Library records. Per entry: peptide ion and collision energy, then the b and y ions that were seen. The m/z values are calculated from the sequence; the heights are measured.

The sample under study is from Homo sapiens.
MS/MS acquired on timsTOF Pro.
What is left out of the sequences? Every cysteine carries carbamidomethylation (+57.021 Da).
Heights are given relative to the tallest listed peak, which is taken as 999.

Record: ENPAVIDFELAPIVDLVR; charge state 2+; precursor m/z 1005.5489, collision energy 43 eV
387.2714	924	y3
412.1827	756	b4
511.2511	831	b5
624.3351	812	b6
714.4509	840	y6
739.3621	644	b7
811.5036	906	y7
882.5407	504	y8
886.4305	924	b8
995.6248	401	y9
1015.4731	681	b9
1124.6674	541	y10
1128.5571	710	b10
1199.5942	999	b11
1271.7358	672	y11
1386.7627	625	y12
1499.8468	233	y13

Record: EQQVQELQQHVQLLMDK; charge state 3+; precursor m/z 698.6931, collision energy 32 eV
386.1670	706	b3
492.2708	743	y8(2+)
619.3484	608	y5
676.8714	759	y11(2+)
741.3927	751	y12(2+)
747.4069	436	y6
805.4219	398	y13(2+)
846.4753	406	y7
854.9562	714	y14(2+)
918.9855	654	y15(2+)
974.4833	541	b16(2+)
983.5342	999	y8
1111.5929	368	y9
1239.6514	353	y10

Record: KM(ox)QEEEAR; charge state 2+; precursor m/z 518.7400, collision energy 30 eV
246.1561	319	y2
276.1376	472	b2
375.1987	198	y3
404.1962	506	b3
504.2412	350	y4
633.2839	343	y5
761.3424	999	y6

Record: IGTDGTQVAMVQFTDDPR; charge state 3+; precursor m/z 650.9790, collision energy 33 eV
272.1717	999	y2
502.2256	295	y4
603.2733	519	y5
673.3151	142	b7
750.3417	753	y6
754.3641	399	y13(2+)
772.3835	284	b8
843.4207	355	b9
878.4003	846	y7
974.4612	257	b10
977.4687	268	y8
1201.5881	562	b12

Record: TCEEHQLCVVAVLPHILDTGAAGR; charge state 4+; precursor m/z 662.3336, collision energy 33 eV
393.1478	234	b6(2+)
431.2361	331	y5
505.7725	352	y10(2+)
520.1708	298	b4
529.7051	398	b8(2+)
532.2838	170	y6
554.2989	583	y11(2+)
610.8409	319	y12(2+)
647.3107	261	y7
657.2297	328	b5
660.3751	528	y13(2+)
664.2921	337	b11(2+)
695.8937	203	y14(2+)
745.4279	310	y15(2+)
760.3948	999	y8
785.2883	325	b6
873.4789	738	y9
874.9774	361	y17(2+)
898.3723	252	b7
1010.5378	243	y10
1058.4030	243	b8
1107.5906	364	y11
1108.5455	213	b19(2+)
1137.0563	155	b20(2+)
1157.4714	206	b9
1220.6746	222	y12

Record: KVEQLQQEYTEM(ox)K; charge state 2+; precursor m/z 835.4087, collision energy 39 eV
294.1482	737	y2
357.2133	747	b3
423.1908	446	y3
524.2385	999	y4
687.3018	504	y5
726.4145	534	b6
816.3444	107	y6
854.4730	747	b7
944.4030	699	y7
983.5156	650	b8
1072.4615	592	y8
1146.5790	291	b9
1185.5457	766	y9
1313.6042	485	y10
1376.6692	582	b11
1442.6467	795	y11

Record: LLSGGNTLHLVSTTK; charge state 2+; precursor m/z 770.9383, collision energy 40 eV
314.2074	502	b3
371.2289	502	b4
436.2402	999	y4
535.3086	377	y5
542.2933	244	b6
643.3409	404	b7
648.3926	471	y6
756.4250	377	b8
785.4516	693	y7
893.4839	186	b9
898.5356	146	y8
999.5833	355	y9
1006.5680	120	b10
1105.6365	391	b11
1113.6262	377	y10
1170.6477	244	y11
1227.6692	417	y12
1314.7012	373	y13
1394.7638	417	b14

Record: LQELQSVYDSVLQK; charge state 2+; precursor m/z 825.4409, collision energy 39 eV
242.1499	356	b2
371.1925	878	b3
388.2554	840	y3
484.2766	999	b4
574.3559	197	y5
612.3351	598	b5
689.3828	477	y6
699.3672	719	b6
798.4356	197	b7
852.4462	818	y7
951.5146	651	y8
1038.5466	583	y9
1076.5259	507	b9
1166.6052	379	y10
1375.7103	522	b12
1408.7318	772	y12

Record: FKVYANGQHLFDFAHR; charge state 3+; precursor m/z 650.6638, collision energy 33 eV
276.1707	674	b2
375.2391	497	b3
530.2834	404	y4
614.3045	474	y10(2+)
645.3104	274	y5
706.8445	344	y12(2+)
788.3762	999	y13(2+)
792.3787	42	y6
837.9104	455	y14(2+)
905.4628	321	y7
1042.5217	372	y8
1045.5214	344	b9

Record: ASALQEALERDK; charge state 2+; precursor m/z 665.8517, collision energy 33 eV
471.2562	561	b5
600.2988	999	b6
660.3675	653	y5
731.4046	823	y6
860.4472	673	y7
913.4625	450	b9

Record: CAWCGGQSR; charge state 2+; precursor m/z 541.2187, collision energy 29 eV
232.0750	117	b2
262.1510	220	y2
390.2096	169	y3
418.1544	161	b3
504.2525	395	y5
635.2065	127	b5
664.2831	999	y6
850.3624	188	y7
921.3995	230	y8

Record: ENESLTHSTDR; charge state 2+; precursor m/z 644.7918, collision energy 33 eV
244.0928	718	b2
391.1936	983	y3
478.2256	999	y4
615.2845	999	y5
674.2991	523	b6
716.3322	617	y6
811.3581	593	b7
829.4163	78	y7
898.3901	476	b8
916.4483	593	y8
1045.4908	500	y9